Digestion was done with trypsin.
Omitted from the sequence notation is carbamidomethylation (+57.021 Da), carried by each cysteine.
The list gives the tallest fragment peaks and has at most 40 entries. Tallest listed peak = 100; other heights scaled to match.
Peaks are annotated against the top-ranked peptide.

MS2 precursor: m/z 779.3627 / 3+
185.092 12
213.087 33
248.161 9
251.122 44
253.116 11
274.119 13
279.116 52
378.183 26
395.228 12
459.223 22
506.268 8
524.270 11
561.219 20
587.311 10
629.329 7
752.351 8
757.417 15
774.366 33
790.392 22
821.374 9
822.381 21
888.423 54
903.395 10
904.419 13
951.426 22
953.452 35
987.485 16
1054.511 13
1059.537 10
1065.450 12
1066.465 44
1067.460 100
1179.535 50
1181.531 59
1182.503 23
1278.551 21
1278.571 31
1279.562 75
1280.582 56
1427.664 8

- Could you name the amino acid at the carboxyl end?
  K = lysine.

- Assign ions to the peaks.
  248.161 y2
395.228 y3
524.270 y4
774.366 y6
1066.465 y8
1278.551 y10
888.423 b7
987.485 b8
274.119 a2
459.223 int. PVFD
629.329 int. PVFDVA

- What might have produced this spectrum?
  DWKPVFDVAPDYESYEFTK
Chance of being right: 99%

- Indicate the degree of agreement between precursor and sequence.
  The deviation from the calculated m/z of 779.3634 is -0.9 ppm.

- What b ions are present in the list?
  b7 and b8.

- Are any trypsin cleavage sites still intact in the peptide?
  No site was missed.

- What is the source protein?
  Uncharacterized protein (SMACR_02671, A0A8S9A356), residues 347 to 365.